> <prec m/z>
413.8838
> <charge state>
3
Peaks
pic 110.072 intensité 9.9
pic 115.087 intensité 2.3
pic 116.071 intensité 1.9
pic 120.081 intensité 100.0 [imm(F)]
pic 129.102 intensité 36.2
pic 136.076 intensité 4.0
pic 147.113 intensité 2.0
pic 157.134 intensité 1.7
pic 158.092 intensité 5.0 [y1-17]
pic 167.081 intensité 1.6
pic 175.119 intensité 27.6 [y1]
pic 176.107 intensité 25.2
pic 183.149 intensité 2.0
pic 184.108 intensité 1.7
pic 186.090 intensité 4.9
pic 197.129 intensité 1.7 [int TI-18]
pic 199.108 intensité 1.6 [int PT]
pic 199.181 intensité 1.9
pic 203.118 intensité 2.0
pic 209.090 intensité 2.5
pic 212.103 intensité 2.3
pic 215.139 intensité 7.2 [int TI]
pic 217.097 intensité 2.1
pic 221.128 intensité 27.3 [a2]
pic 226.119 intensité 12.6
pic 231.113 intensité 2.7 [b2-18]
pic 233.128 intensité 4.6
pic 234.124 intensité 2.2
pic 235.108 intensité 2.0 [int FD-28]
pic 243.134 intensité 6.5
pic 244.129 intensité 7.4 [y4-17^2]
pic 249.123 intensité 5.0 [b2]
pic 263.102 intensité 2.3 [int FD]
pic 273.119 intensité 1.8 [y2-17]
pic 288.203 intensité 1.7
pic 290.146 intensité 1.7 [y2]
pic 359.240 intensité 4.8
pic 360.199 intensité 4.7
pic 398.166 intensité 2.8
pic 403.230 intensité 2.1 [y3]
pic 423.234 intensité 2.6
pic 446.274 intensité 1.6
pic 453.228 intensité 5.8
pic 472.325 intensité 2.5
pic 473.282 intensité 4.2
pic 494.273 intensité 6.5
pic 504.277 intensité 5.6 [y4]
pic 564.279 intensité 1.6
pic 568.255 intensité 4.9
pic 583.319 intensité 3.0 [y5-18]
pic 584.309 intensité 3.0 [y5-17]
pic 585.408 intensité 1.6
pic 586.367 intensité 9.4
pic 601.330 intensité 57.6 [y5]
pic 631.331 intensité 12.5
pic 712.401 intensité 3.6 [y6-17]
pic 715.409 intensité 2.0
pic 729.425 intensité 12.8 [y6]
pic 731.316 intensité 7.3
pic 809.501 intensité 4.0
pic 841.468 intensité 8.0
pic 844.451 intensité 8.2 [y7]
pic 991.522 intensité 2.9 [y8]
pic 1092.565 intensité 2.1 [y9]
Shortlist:
1. FTFDKPTIDR [firm, 99%]
Formula: C57H86N14O17; Monoisotopic mass: 1238.6295 Da; Error: +0.0 ppm; Bond coverage: 9 of 9; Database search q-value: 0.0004; Observed mass: 1238.630 Da

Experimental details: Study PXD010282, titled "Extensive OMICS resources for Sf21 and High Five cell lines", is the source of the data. The study covers Spodoptera frugiperda and Trichoplusia ni. Sample details: strain: Sf21; material: cells; extract: tryptic peptides, high pH reversed-phase prefractionated; method: MaxQuant Andromeda peak list, HCD FTMS. Proteins were digested with trypsin. Fragments with a clear isotope pattern were recalculated as singly charged ions.